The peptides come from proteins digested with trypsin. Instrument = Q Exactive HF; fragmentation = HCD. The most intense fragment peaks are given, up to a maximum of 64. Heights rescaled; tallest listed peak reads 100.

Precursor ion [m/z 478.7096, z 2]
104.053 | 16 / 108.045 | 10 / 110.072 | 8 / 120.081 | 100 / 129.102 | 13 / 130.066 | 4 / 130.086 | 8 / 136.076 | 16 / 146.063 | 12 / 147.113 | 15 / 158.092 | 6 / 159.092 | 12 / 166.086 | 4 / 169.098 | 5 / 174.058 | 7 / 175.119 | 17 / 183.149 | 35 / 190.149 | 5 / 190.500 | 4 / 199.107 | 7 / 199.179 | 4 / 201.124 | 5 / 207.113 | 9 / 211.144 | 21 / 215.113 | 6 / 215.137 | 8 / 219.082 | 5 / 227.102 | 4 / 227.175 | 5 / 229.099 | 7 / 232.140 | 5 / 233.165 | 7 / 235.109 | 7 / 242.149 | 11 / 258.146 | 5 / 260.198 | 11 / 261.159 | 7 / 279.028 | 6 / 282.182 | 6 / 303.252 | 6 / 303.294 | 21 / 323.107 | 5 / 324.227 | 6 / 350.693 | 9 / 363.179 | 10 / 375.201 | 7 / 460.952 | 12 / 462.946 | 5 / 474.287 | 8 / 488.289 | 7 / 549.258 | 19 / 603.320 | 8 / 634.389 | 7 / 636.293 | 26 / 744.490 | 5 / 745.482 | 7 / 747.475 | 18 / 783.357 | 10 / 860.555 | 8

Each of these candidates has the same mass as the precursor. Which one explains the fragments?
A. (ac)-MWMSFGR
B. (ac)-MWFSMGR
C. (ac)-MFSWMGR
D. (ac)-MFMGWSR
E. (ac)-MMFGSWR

C. Totals of matched b and y ions: 4 for A, 5 for B, 7 for C, 4 for D and 3 for E.

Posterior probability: 0.99
Ions assigned: [(175.12, "y1"), (232.14, "y2"), (363.18, "y3"), (549.26, "y4"), (636.29, "y5"), (783.36, "y6"), (174.06, "b1"), (158.09, "y1-NH3"), (215.11, "y2-NH3"), (146.06, "a1"), (104.05, "immonium M"), (120.08, "immonium F"), (159.09, "immonium W")]